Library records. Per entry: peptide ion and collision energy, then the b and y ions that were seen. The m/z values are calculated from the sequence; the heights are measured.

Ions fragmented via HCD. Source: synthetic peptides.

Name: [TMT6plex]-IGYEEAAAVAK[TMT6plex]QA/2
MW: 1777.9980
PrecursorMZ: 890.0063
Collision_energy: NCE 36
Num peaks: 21
343.2543 99 b1
400.2757 67 b2
563.3391 42 b3
575.3714 78 y3
646.4086 100 y4
692.3817 53 b4
745.4769 50 y5
781.4531 82 b11++
816.5141 59 y6
821.4243 76 b5
845.4824 67 b12++
887.5512 44 y7
892.4614 73 b6
958.5883 35 y8
963.4985 65 b7
1034.5356 95 b8
1087.6309 26 y9
1133.6040 63 b9
1204.6411 38 b10
1216.6735 17 y10
1436.7583 45 y12

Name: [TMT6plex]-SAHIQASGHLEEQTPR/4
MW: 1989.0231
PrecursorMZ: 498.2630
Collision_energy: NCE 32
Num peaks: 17
175.1190 20 y1
272.1717 41 y2
373.2194 31 y3
373.5350 20 b9+++
411.2297 10 b10+++
454.2439 71 b11+++
489.2513 12 y13+++
497.2581 8 b12+++
501.2780 64 y4
559.7988 94 b9++
605.9777 6 b15+++
616.3409 10 b10++
630.3206 100 y5
680.8622 13 b11++
745.3835 7 b12++
759.3632 79 y6
872.4472 24 y7

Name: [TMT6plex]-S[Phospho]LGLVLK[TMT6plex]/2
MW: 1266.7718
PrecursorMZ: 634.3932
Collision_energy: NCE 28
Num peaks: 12
376.2757 100 y1
397.1686 80 b1
489.3598 76 y2
510.2526 10 b2
567.2741 27 b3
588.4282 84 y3
680.3582 45 b4
701.5123 18 y4
758.5338 65 y5
779.4266 34 b5
871.6178 55 y6
892.5106 20 b6

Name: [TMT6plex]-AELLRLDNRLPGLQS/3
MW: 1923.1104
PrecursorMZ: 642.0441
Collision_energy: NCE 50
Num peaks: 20
106.0499 23 y1
234.1084 10 y2
301.2073 35 b1
347.1925 1 y3
406.7632 15 b5++
430.2499 100 b2
463.3052 3 b6++
500.2645 2 y9++
501.2667 12 y5
520.8187 37 b7++
543.3340 62 b3
577.8402 17 b8++
614.3508 2 y6
656.4180 22 b4
691.3992 2 y12++
884.4948 17 y8
999.5218 4 y9
1040.6301 4 b7
1112.6058 5 y10
1154.6731 3 b8

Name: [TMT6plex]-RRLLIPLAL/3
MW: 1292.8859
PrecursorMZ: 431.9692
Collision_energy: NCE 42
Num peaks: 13
132.1019 94 y1
203.1390 29 y2
271.6898 21 b2++
328.2319 28 b3++
384.7739 100 b4++
386.2713 4 b1
441.3159 78 b5++
489.8423 58 b6++
546.3843 24 b7++
655.4565 4 b3
752.5280 6 y7
768.5406 11 b4
881.6246 4 b5

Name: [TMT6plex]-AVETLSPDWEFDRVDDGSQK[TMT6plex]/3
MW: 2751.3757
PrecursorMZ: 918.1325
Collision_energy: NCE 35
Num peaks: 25
301.2073 72 b1
376.2757 100 y1
400.2757 36 b2
504.3343 5 y2
529.3184 38 b3
567.3093 29 y8++
591.3663 7 y3
630.3660 39 b4
648.3878 83 y4
698.3569 12 y10++
743.4501 36 b5
763.4147 39 y5
830.4821 52 b6
855.9179 49 y12++
878.4417 22 y6
888.4437 10 b13++
977.5101 14 y7
995.4914 27 b15++
1005.4738 8 y15++
1042.5618 41 b8
1053.0049 29 b16++
1062.0157 9 y16++
1112.5397 13 y17++
1177.0609 8 y18++
1357.6837 13 b10

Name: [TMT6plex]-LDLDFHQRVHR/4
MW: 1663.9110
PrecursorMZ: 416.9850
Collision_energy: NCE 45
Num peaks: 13
156.5926 1 y2++
175.1190 53 y1
278.1598 2 y6+++
284.1773 1 y4++
312.1779 10 y2
343.2543 32 b1
348.2066 7 y5++
411.2463 8 y3
416.7361 5 y6++
458.2812 100 b2
490.2703 2 y7++
571.3653 4 b3
686.3922 11 b4

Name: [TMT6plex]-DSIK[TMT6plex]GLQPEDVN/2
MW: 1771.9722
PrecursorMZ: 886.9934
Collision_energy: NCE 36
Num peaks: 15
133.0608 4 y1
232.1292 2 y2
345.1971 14 b1
432.2292 8 b2
536.8420 23 b6++
573.2515 10 y5
600.8713 79 b7++
649.3976 2 b8++
713.9189 15 b9++
771.4324 100 b10++
820.9666 10 b11++
902.5712 6 b4
959.5926 6 b5
1072.6766 8 b6
1200.7352 12 b7

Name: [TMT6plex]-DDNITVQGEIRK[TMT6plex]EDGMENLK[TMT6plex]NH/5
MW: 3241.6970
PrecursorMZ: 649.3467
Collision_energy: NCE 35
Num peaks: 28
156.0768 100 y1
270.1197 14 y2
314.1924 3 y3++
345.1971 24 b1
370.7345 2 y4++
372.2007 1 y7+++
427.7559 1 y5++
460.2241 47 b2
574.2670 76 b3
627.3776 6 y3
653.0300 2 b13+++
681.3788 2 y13+++
687.3511 18 b4
691.3723 15 b14+++
710.3795 1 b15+++
754.0596 3 b16+++
786.0863 2 y16+++
788.3987 12 b5
797.0739 3 b17+++
819.1091 1 y17+++
835.0881 7 b18+++
852.7917 1 y18+++
854.5046 1 y5
887.4672 4 b6
1015.5258 3 b7
1072.5472 2 b8
1171.6091 2 y8
1201.5898 2 b9

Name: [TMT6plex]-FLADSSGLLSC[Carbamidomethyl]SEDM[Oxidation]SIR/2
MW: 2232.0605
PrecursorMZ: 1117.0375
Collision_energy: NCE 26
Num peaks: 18
175.1190 22 y1
375.2350 5 y3
377.2386 27 b1
490.3227 30 b2
522.2704 41 y4
561.3598 19 b3
637.2974 7 y5
676.3867 100 b4
763.4188 11 b5
850.4508 11 b6
907.4723 5 b7
1020.5563 20 b8
1100.4347 14 y9
1133.6404 16 b9
1213.5188 8 y10
1220.6724 6 b10
1557.6884 9 y14
1711.8047 6 b14

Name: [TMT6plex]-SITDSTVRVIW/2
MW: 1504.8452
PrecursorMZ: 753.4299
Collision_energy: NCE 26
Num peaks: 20
205.0972 7 y1
317.2022 12 b1
318.1812 7 y2
430.2863 12 b2
531.3340 6 b3
545.3087 24 b8++
573.3508 5 y4
594.8429 23 b9++
595.3324 7 y10++
646.3609 87 b4
651.3849 100 b10++
672.4191 3 y5
733.3929 4 b5
773.4669 3 y6
834.4406 8 b6
860.4988 87 y7
933.5090 6 b7
975.5258 6 y8
1076.5735 17 y9
1189.6576 9 y10

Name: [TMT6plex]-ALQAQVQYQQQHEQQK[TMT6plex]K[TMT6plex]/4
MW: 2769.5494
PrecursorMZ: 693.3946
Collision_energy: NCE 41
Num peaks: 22
301.2073 25 b1
376.2757 31 y1
414.2914 41 b2
495.3290 18 y4++
542.3500 100 b3
559.8503 22 y5++
613.3871 69 b4
628.3798 38 y6++
692.4091 12 y7++
733.5336 6 y2
741.4457 98 b5
756.4384 12 y8++
820.4677 6 y9++
840.5141 31 b6
861.5922 6 y3
901.9993 9 y10++
966.0286 3 y11++
968.5726 19 b7
989.6508 8 y4
1118.6934 8 y5
1255.7523 6 y6
1259.6946 4 b9

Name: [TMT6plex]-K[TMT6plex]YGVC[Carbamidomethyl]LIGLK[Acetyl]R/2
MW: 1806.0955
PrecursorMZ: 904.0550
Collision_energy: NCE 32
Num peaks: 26
175.1190 100 y1
345.2245 7 y2
458.3085 4 y3
515.3300 34 y4
533.8096 37 b5++
587.4281 84 b1
590.3516 49 b6++
628.4141 13 y5
646.8937 48 b7++
675.4044 75 b8++
731.9465 26 b9++
741.4981 10 y6
750.4915 20 b2
807.5129 14 b3
816.9992 28 b10++
901.5288 20 y7
906.5813 23 b4
1000.5972 8 y8
1057.6187 28 y9
1066.6119 15 b5
1179.6960 22 b6
1220.6820 51 y10
1292.7800 25 b7
1349.8015 15 b8
1462.8856 11 b9
1632.9911 15 b10

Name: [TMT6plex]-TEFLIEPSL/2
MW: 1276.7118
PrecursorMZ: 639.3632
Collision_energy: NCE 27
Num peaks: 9
132.1019 1 y1
219.1339 14 y2
316.1867 100 y3
445.2293 6 y4
460.2605 2 b2
607.3289 7 b3
720.4130 26 b4
833.4970 31 b5
962.5396 90 b6